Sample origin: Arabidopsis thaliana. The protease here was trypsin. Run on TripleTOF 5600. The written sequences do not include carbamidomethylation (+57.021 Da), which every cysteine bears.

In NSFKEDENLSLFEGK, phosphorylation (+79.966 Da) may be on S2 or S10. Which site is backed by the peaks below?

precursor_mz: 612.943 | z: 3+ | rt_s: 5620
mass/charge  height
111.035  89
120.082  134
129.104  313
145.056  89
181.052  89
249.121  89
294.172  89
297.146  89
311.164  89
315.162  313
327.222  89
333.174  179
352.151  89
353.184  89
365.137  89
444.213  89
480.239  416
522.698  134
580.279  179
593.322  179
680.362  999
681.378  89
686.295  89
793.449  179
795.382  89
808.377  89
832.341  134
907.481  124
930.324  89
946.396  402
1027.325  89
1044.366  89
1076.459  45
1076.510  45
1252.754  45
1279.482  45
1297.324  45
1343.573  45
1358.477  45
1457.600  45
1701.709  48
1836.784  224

NS(ph)FKEDENLSLFEGK, with S2 as the site. Placement on S2 fits y6 at 680.362, y7 at 793.449 and y8 at 907.481; placement on S10 does not.

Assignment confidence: 90%
Assignments:
120.08 immonium F
315.16 y3-H2O
333.17 y3
352.15 b6-H3PO4++
480.24 y4
580.28 prec-H3PO4+++
593.32 y5
680.36 y6
793.45 y7
832.34 b7-H3PO4
907.48 y8
930.32 b7
946.40 b8-H3PO4
1027.33 b8-NH3
1044.37 b8